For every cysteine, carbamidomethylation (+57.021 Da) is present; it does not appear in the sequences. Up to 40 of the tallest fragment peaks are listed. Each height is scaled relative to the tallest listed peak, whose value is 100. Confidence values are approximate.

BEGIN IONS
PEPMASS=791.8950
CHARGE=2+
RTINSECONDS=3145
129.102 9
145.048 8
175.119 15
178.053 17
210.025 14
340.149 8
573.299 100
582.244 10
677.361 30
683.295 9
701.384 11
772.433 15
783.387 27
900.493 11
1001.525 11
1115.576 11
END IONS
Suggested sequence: [-17.0265]-QLDQNTQAKPTAER
How sure: very strong
Mods: cyclisation to pyroglutamate on the N-terminus | Chemical formula: C65H107N21O25 | Calculated mass: 1581.7747 Da | Explained intensity: 74% | Stretches of unproven order: Q1-D3, P10-E13
Fragment matches:
mz,ion
175.12,y1
573.30,y5
701.38,y6
772.43,y7
900.49,y8
1001.53,y9
1115.58,y10
340.15,b3
582.24,b5
683.30,b6
783.39,p-NH3++

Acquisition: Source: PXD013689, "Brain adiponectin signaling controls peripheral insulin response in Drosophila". The sample material stems from Drosophila melanogaster. Co-immunoprecipitation mass spectrometry was used to find endogenous interactors of the Drosophila adiponectin receptor (AdipoR). Myc-tagged AdipoR was pulled down with anti-Myc beads from larvae that express it ubiquitously. Wild-type larvae and larvae expressing an unrelated Myc-tagged seven-pass membrane protein (Smo-myc) served as negative controls, and co-expression with human adiponectin served as a positive control, each in triplicate. Sample conditions: material: whole larvae lysate; extract: anti-Myc immunoprecipitation. The digest was prepared with trypsin. For these measurements the instrument was Q Exactive.